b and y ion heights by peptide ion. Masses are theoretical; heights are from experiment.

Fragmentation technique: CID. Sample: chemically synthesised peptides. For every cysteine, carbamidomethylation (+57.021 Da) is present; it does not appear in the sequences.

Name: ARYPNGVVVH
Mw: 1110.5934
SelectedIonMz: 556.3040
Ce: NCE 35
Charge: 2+
[156.077] 4 = y1+ | [228.146] 4 = b2+ | [255.145] 15 = y2+ | [301.656] 1 = b5++ |
[330.167] 1 = b6++ | [354.214] 6 = y3+ | [361.203] 1 = y7++ | [379.701] 5 = b7++ |
[391.209] 3 = b3+ | [429.235] 11 = b8++ | [442.735] 6 = y8++ | [453.282] 2 = y4+ |
[478.769] 12 = b9++ | [488.262] 3 = b4+ | [510.303] 5 = y5+ | [520.785] 3 = y9++ |
[602.305] 4 = b5+ | [624.346] 1 = y6+ | [659.326] 5 = b6+ | [721.399] 5 = y7+ |
[758.394] 16 = b7+ | [857.463] 46 = b8+ | [884.462] 6 = y8+ | [956.531] 100 = b9+ |
[1040.564] 1 = y9+
END

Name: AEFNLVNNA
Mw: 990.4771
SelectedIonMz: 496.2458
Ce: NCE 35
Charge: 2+
[201.087] 11 = b2+ | [204.098] 3 = y2+ | [318.141] 85 = y3+ | [348.155] 4 = b3+ |
[417.209] 53 = y4+ | [462.198] 8 = b4+ | [530.293] 11 = y5+ | [575.282] 47 = b5+ |
[644.336] 5 = y6+ | [674.351] 100 = b6+ | [788.394] 8 = b7+ | [791.405] 8 = y7+ |
[902.437] 6 = b8+
END

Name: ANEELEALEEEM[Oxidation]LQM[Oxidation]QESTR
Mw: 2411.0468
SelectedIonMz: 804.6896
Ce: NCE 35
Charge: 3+
[246.624] 1 = y4++ | [276.167] 7 = y2+ | [315.130] 11 = b3+ | [363.199] 41 = y3+ |
[384.171] 11 = y6++ | [444.173] 12 = b4+ | [492.241] 27 = y4+ | [504.743] 9 = y8++ |
[557.257] 22 = b5+ | [578.260] 18 = y9++ | [620.300] 32 = y5+ | [642.782] 32 = y10++ |
[686.299] 54 = b6+ | [707.303] 46 = y11++ | [757.336] 45 = b7+ | [767.335] 43 = y6+ |
[828.366] 92 = y13++ | [863.885] 100 = y14++ | [870.420] 67 = b8+ | [895.394] 25 = y7+ |
[928.406] 31 = y15++ | [984.948] 56 = y16++ | [999.463] 42 = b9+ | [1008.478] 17 = y8+ |
[1113.991] 14 = y18++ | [1128.505] 18 = b10+ | [1155.513] 8 = y9+ | [1171.012] 3 = y19++ |
[1257.548] 8 = b11+ | [1284.556] 4 = y10+ | [1404.583] 9 = b12+ | [1413.599] 3 = y11+ |
[1517.668] 3 = b13+ | [1542.641] 1 = y12+ | [1645.726] 2 = b14+
END

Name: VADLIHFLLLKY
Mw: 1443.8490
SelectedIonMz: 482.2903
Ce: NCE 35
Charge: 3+
[171.113] 5 = b2+ | [182.081] 1 = y1+ | [212.134] 1 = y3++ | [286.140] 3 = b3+ |
[310.176] 2 = y2+ | [325.187] 1 = b6++ | [325.218] 1 = y5++ | [399.224] 5 = b4+ |
[423.260] 3 = y3+ | [455.263] 4 = b8++ | [467.281] 7 = y7++ | [511.805] 1 = b9++ |
[512.308] 1 = b5+ | [523.823] 13 = y8++ | [536.344] 4 = y4+ | [568.347] 1 = b10++ |
[580.366] 6 = y9++ | [632.395] 1 = b11++ | [637.879] 100 = y10++ | [649.367] 3 = b6+ |
[649.428] 3 = y5+ | [673.398] 44 = y11++ | [796.435] 2 = b7+ | [796.497] 2 = y6+ |
[909.519] 1 = b8+ | [933.556] 1 = y7+ | [1022.603] 1 = b9+ | [1046.640] 1 = y8+ |
[1135.687] 1 = b10+
END

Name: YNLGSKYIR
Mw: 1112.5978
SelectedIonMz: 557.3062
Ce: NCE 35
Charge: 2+
[175.119] 4 = y1+ | [278.114] 49 = b2+ | [288.203] 5 = y2+ | [290.184] 1 = y4++ |
[332.177] 1 = b6++ | [333.700] 2 = y5++ | [362.211] 5 = y6++ | [391.198] 7 = b3+ |
[413.708] 1 = b7++ | [418.753] 58 = y7++ | [448.219] 2 = b4+ | [451.266] 23 = y3+ |
[470.250] 1 = b8++ | [475.775] 41 = y8++ | [535.251] 5 = b5+ | [579.361] 13 = y4+ |
[663.346] 2 = b6+ | [666.393] 19 = y5+ | [723.415] 100 = y6+ | [826.409] 2 = b7+ |
[836.499] 53 = y7+ | [939.493] 6 = b8+ | [950.542] 3 = y8+
END

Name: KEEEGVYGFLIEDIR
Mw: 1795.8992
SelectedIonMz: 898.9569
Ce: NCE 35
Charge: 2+
[258.145] 2 = b2+ | [288.203] 37 = y2+ | [387.187] 4 = b3+ | [403.230] 7 = y3+ |
[418.195] 1 = b7++ | [453.258] 1 = y7++ | [481.769] 1 = y8++ | [516.230] 5 = b4+ |
[520.240] 1 = b9++ | [532.273] 11 = y4+ | [563.301] 1 = y9++ | [573.251] 2 = b5+ |
[633.324] 1 = b11++ | [641.346] 1 = y11++ | [645.357] 14 = y5+ | [672.320] 18 = b6+ |
[705.867] 1 = y12++ | [755.359] 2 = b13++ | [758.441] 19 = y6+ | [770.388] 1 = y13++ |
[811.901] 1 = b14++ | [835.383] 20 = b7+ | [892.405] 1 = b8+ | [905.509] 8 = y7+ |
[962.531] 59 = y8+ | [1039.473] 14 = b9+ | [1125.594] 100 = y9+ | [1152.557] 11 = b10+ |
[1224.662] 9 = y10+ | [1265.641] 13 = b11+ | [1281.684] 37 = y11+ | [1394.684] 9 = b12+ |
[1410.726] 13 = y12+ | [1509.711] 69 = b13+ | [1539.769] 15 = y13+ | [1622.795] 5 = b14+ |
[1668.812] 11 = y14+
END